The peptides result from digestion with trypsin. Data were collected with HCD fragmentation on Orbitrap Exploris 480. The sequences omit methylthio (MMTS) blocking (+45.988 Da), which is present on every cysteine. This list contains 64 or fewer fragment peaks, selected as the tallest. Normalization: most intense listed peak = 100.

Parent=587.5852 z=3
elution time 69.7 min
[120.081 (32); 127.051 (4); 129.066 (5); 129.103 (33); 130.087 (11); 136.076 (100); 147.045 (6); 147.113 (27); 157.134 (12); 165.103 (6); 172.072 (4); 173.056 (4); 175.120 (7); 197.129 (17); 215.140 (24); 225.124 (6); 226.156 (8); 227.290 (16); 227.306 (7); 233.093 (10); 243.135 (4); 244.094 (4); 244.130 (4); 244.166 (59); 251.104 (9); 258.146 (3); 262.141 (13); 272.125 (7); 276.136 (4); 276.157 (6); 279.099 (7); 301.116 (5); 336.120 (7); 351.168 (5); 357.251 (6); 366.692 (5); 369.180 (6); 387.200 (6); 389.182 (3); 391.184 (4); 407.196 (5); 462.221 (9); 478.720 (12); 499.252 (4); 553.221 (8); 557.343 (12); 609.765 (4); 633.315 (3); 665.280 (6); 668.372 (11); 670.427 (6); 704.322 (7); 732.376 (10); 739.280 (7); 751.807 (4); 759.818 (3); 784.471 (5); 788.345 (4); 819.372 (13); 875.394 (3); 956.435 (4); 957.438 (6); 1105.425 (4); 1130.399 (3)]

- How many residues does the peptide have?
  Number of residues: 15.

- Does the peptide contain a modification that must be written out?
  Yes, the peptide is modified: deamidation on N10.

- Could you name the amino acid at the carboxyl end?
  Lysine, K.

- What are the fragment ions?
  129.103 is y1-H2O, 130.087 is y1-NH3, 147.113 is y1, 215.140 is a2, 225.124 is b2-H2O, 243.135 is b2, 258.146 is y2-H2O, 276.157 is y2, 301.116 is int. GNE, 478.720 is y8^2, 553.221 is y9^2, 609.765 is y10^2, 633.315 is y5, 665.280 is y11-H2O^2, 759.818 is y13^2, 819.372 is y7, 956.435 is y8, 1105.425 is y9

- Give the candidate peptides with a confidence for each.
  1. ELGNEICHAN(+0.98)DELEK - strong

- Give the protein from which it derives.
  Transcription factor GTE6 (GTE6, Q9FT54), residues 234 to 248.

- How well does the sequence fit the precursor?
  Error -3.1 ppm vs. calculated m/z 587.5870.